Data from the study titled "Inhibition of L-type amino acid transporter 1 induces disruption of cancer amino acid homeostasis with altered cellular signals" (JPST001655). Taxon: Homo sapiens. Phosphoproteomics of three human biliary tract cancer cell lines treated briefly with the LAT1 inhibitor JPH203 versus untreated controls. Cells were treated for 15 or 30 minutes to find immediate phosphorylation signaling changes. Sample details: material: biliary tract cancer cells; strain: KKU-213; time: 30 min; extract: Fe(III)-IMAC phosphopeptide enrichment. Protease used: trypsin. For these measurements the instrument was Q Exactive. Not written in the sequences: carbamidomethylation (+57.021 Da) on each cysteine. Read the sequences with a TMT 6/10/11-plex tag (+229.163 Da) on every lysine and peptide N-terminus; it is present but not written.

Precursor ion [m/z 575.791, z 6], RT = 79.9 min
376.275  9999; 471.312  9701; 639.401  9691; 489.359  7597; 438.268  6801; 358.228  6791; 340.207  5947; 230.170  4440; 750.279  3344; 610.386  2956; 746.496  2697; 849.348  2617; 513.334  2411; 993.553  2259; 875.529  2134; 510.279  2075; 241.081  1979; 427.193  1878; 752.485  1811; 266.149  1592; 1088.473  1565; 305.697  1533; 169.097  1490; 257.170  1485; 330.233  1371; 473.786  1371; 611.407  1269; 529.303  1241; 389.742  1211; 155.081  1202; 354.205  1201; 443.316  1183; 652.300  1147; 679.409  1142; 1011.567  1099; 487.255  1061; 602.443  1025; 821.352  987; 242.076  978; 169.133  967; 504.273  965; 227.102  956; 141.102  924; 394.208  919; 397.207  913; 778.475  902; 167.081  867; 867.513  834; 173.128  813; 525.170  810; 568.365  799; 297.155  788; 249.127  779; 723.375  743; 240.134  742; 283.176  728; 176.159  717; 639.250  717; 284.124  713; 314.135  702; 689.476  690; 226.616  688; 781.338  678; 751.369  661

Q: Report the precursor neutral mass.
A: M = (m/z − 1.00728) × 6 = 3448.702 Da.

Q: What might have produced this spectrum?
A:
1. QLPALDGSLMGPESPPAQEEEAPVS[+79.9663]PHK	99%

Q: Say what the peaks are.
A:
141.102	internal PA-CO
155.081	internal GP
169.097	internal PA
227.102	internal PE
230.170	whole tag
257.170	y2++
266.149	internal PPA
284.124	internal GPE
297.155	internal PAQ
305.697	y3++
314.135	internal PES
330.233	a1
340.207	y4-H3PO4++
358.228	b1
376.275	y1
389.742	y5-H3PO4++
394.208	internal PPAQ
397.207	internal PALD
438.268	y6-H3PO4++
443.316	a2
471.312	b2
473.786	y7-H3PO4++
487.255	y6++
513.334	y2
568.365	b3
610.386	y3
611.407	a4
639.401	b4
679.409	y4-H3PO4
752.485	b5
778.475	y5-H3PO4
867.513	b6
875.529	y6-H3PO4
993.553	b8-H2O
1011.567	b8

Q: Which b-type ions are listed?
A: b1, b2, b3, b4, b5, b6 and b8.

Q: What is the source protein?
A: Protein KRI1 homolog (KRI1, Q8N9T8), residues 615 to 642.